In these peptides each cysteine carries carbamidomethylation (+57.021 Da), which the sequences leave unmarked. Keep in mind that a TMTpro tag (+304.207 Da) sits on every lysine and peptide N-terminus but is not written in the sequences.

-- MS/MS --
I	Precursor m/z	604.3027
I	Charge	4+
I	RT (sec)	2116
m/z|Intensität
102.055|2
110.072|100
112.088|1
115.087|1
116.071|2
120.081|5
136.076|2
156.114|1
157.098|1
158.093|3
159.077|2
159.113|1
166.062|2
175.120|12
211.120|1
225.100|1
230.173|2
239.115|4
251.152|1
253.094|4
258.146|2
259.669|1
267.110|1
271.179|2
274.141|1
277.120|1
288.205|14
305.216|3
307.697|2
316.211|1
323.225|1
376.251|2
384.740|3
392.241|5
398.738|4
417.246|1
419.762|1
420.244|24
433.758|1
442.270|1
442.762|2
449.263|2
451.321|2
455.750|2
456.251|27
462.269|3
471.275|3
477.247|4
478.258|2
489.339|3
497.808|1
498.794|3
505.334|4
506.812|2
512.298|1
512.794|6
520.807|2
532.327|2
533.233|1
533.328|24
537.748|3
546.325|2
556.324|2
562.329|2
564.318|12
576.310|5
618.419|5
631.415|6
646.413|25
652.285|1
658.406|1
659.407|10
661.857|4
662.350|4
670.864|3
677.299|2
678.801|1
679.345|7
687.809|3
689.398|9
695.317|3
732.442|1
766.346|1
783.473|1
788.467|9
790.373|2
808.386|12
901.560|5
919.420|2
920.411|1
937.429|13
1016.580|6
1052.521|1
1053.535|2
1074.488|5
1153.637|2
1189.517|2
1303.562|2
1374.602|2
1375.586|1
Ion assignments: [(175.120, "y1"), (288.205, "y2"), (417.246, "y3"), (564.318, "y4"), (679.345, "y5"), (808.386, "y6"), (937.429, "y7"), (1074.488, "y8"), (537.748, "y8(2+)"), (1189.517, "y9"), (1303.562, "y10"), (652.285, "y10(2+)"), (1374.602, "y11"), (687.809, "y11(2+)"), (420.244, "b1"), (533.328, "b2"), (646.413, "b3"), (783.473, "b4"), (392.241, "b4(2+)"), (442.762, "b5(2+)"), (471.275, "b6(2+)"), (520.807, "b7(2+)"), (556.324, "b8(2+)"), (670.864, "b10(2+)"), (158.093, "y1-NH3"), (271.179, "y2-NH3"), (790.373, "y6-H2O"), (919.420, "y7-H2O"), (920.411, "y7-NH3"), (678.801, "y11-H2O(2+)"), (433.758, "b5-H2O(2+)"), (462.269, "b6-H2O(2+)"), (661.857, "b10-H2O(2+)"), (662.350, "b10-NH3(2+)"), (505.334, "a2"), (618.419, "a3"), (157.098, "int. GV"), (159.077, "int. TG"), (211.120, "int. HT-CO"), (225.100, "int. DH-CO"), (239.115, "int. HT"), (251.152, "int. IH"), (253.094, "int. DH"), (258.146, "int. TGV"), (267.110, "int. HE"), (277.120, "int. FE"), (102.055, "imm E"), (110.072, "imm H"), (112.088, "imm R-NH3"), (120.081, "imm F"), (305.216, "whole tag")]
Best candidate: DLIHTGVANDHEEDFELR [high]
Calculated mass: 2413.1835 Da
Error: -0.7 ppm
Bonds covered: 17 of 17
Source protein: Transportin-3 (Tnpo3, Q6P2B1)
Organism: Mus musculus
Neutral mass: 2413.182 Da

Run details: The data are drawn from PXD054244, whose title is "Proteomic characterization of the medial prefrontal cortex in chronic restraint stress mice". Organism: Mus musculus. Conditions of this sample: material: medial prefrontal cortex. Protein cleavage by trypsin. The experiment used Orbitrap Fusion Lumos as its mass spectrometer.